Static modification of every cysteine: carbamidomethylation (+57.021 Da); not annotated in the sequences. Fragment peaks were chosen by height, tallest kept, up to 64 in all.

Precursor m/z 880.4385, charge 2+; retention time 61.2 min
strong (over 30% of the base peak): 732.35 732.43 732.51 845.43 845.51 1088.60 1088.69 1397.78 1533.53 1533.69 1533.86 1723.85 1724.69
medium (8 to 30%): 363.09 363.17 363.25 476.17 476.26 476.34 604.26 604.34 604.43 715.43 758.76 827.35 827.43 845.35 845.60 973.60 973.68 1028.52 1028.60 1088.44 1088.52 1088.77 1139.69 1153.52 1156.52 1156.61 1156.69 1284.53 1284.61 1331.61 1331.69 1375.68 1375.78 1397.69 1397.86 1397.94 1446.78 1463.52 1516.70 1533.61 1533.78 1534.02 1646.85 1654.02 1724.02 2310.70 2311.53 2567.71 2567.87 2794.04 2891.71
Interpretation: LISDNEDQIQQITDK [very high, 99%]
Molecular formula: C73H122N20O30
Error: -0.6 ppm
Bond coverage: 11 of 14
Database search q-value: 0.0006
Protein: Ribosome-recycling factor (frr, P61306)
Position in protein: 149-163
Order not fixed by the main ion series: N5-E6, T13-K15
Fragment ions: 363.17 [y3], 476.26 [y4], 604.34 [y5], 715.43 [y6-NH3], 732.43 [y6], 827.43 [y7-H2O], 845.51 [y7], 973.68 [y8], 1028.60 [b9], 1088.69 [y9], 1139.69 [b10-NH3], 1156.69 [b10], 1284.61 [b11], 1331.69 [y11], 1397.78 [b12], 1446.78 [y12], 1516.70 [y13-NH3], 1533.69 [y13], 1646.85 [y14]

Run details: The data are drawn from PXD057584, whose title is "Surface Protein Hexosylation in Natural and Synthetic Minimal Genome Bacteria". Species in the dataset: Mycoplasmoides genitalium G37 and Mycoplasma mycoides subsp. capri str. GM12. Recorded for this sample: strain: JCVI-Syn3A; material: membrane-enriched cell fraction; genotype: synthetic minimal genome; medium: SP4 medium with 3 mg/mL maltose; time: stationary phase; extract: trypsin/Lys-C digest, C18 cleanup. The proteins underwent trypsin digestion. The experiment used LTQ Orbitrap Velos Pro as its mass spectrometer. The fragment scans are low resolution (about ±0.5 m/z).